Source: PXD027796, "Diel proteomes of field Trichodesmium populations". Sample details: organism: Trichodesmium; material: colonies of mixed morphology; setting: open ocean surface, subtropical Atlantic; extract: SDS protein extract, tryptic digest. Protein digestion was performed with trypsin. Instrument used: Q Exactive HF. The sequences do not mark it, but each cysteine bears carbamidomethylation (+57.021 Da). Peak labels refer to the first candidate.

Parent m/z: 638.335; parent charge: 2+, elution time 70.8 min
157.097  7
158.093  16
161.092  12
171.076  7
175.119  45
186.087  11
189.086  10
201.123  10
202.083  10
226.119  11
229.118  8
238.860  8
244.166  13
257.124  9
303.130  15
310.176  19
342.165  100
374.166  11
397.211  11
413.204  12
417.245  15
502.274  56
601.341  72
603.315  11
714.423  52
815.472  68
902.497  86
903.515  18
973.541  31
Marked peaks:
y1 175.119
y5 502.274
y6 601.341
y7 714.423
y8 815.472
y9 902.497
y10 973.541
b2 189.086
b3 303.130
b4 374.166
y1-NH3 158.093
b2-H2O 171.076
a2 161.092
int NA 186.087
int SN 202.083
int ANA 257.124
Best candidate: TSNASTIVANAAR, probability 0.99
Monoisotopic mass: 1274.6579 Da; Bonds covered: 8 of 12; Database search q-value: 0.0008; Peptide ends: one end was not made by the enzyme